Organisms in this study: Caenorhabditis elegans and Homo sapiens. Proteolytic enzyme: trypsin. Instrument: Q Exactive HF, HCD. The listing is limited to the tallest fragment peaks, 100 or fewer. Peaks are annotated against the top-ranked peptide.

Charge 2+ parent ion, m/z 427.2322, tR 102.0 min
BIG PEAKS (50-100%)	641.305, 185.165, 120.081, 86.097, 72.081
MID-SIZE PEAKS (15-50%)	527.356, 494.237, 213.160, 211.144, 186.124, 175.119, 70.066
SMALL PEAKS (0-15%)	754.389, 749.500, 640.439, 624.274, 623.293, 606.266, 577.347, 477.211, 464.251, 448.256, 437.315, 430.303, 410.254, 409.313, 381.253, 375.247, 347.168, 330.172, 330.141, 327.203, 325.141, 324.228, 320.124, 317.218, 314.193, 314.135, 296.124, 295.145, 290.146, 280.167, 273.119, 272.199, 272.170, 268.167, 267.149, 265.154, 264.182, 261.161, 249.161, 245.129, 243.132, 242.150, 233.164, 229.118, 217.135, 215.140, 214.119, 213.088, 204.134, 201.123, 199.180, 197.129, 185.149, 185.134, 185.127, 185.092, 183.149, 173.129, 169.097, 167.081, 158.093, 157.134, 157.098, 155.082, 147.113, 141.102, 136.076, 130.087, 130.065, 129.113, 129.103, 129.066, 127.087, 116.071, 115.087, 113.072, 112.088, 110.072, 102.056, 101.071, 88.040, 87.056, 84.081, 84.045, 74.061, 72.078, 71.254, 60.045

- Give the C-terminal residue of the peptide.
  Arginine, written R.

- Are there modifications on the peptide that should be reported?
  Modifications to report: none.

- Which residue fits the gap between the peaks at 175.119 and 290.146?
  Measured gap 115.027 versus residue mass 115.027: a match to aspartate (D).

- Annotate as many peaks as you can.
  y1 +R	175.119
y2 +D	290.146
y3 +G	347.168
y4 +F	494.237
y5 +F	641.305
y6 +L	754.389
b2 +VL	213.160
y1-NH3	158.093
y2-NH3	273.119
y3-NH3	330.141
y4-NH3	477.211
y5-H2O	623.293
y5-NH3	624.274
a2	185.165
internal LF-CO	233.164
internal LF	261.161
internal FF-CO	267.149
internal FF	295.145
internal FGD	320.124
immonium V	72.081
immonium L/I	86.097
immonium D	88.040
immonium R-NH3	112.088
immonium F	120.081
immonium R	129.113

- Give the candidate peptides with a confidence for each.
  VLFFGDR
Match probability: 0.99

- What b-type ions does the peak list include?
  b2.

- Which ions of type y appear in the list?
  y1, y2, y3, y4, y5 and y6.